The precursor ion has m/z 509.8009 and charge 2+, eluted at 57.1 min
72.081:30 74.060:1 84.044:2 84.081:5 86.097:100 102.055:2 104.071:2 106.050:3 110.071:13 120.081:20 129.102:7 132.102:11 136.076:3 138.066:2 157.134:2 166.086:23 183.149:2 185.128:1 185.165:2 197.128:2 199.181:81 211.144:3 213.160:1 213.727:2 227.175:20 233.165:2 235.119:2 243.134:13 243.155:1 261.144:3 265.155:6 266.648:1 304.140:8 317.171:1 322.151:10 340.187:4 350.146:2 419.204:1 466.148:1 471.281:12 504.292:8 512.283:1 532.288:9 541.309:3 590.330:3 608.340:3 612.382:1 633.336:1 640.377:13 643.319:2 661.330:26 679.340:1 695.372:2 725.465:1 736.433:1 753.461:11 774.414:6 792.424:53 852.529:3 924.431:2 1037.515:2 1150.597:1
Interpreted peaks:
| m/z | ion |
|---|---|
| 132.10 | y1 |
| 261.14 | y2 |
| 471.28 | y4 |
| 608.34 | y5 |
| 695.37 | y6 |
| 792.42 | y7 |
| 227.18 | b2 |
| 243.13 | y2-H2O |
| 590.33 | y5-H2O |
| 774.41 | y7-H2O |
| 199.18 | a2 |
| 183.15 | LP-CO internal |
| 211.14 | LP internal |
| 235.12 | HP internal |
| 304.14 | PSH-H2O internal |
| 322.15 | PSH internal |
| 340.19 | PLE internal |
| 419.20 | PSHP internal |
| 532.29 | PSHPL internal |
| 661.33 | PSHPLE internal |
| 84.04 | Imm-E-H2O |
| 86.10 | Imm-L/I |
| 102.06 | Imm-E |
| 110.07 | Imm-H |
Best candidate: LLPSHPLEL
Confidence in the match: high
PTMs: none
Monoisotopic mass: 1017.5859 Da
Share of listed intensity explained: 69%
Backbone bonds with an ion: 6 of 8
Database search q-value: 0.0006
Protein: Proteasome maturation protein (POMP, Q9Y244)
Protein positions: 42-50
Taxon: Homo sapiens
Neutral mass: 1017.587 Da
Order taken from the database: P6-L7

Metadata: Species listed for the study: Homo sapiens and Human immunodeficiency virus 1. Sample details: strain: CD4.221-C*12:02; material: B lymphoblastoid cells; treatment: HIV-1 NL4-3 PolV472A infection; genotype: virus Pol V472A mutant; time: 3 days post infection; extract: HLA class I peptides (W6/32 immunoprecipitation); fraction: odd fraction pool. Prep note: protease digestion skipped. The instrument used was Q Exactive HF.